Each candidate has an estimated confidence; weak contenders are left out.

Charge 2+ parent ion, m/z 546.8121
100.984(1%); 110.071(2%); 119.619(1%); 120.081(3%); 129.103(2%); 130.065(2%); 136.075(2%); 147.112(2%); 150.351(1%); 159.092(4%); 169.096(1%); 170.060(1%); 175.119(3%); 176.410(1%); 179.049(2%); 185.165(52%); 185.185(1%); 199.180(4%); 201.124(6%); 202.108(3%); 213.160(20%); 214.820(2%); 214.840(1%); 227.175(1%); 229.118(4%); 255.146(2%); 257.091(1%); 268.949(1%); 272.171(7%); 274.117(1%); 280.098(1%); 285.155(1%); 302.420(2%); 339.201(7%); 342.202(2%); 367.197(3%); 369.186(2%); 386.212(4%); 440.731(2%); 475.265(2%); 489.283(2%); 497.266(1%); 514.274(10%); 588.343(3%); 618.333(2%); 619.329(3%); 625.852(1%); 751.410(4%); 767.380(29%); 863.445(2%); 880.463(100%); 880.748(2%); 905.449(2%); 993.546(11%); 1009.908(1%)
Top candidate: VLLD(-18.01)GVQNPR (prob. 0.85)
Modified residues: dehydration on D4
Monoisotopic mass: 1091.6087 Da
Matched intensity: 76%
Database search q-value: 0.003
Protein: Complement C3 (C3, P01024)
Location: 306-315
Organism: Homo sapiens
Observed mass: 1091.610 Da
Residues the ladder does not order: D4-V6
Assigned peaks: 175.119 -> y1 | 272.171 -> y2 | 386.212 -> y3 | 514.274 -> y4 | 767.380 -> y7 | 880.463 -> y8 | 440.731 -> y8(2+) | 993.546 -> y9 | 213.160 -> b2 | 255.146 -> y2-17 | 369.186 -> y3-17 | 863.445 -> y8-17 | 185.165 -> a2 | 199.180 -> int LL-28 | 227.175 -> int LL | 285.155 -> int GVQ | 367.197 -> int LD(-18.01)GV

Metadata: Source species: Homo sapiens. The peptides result from digestion with trypsin. Instrument and fragmentation method: Q Exactive HF-X, HCD.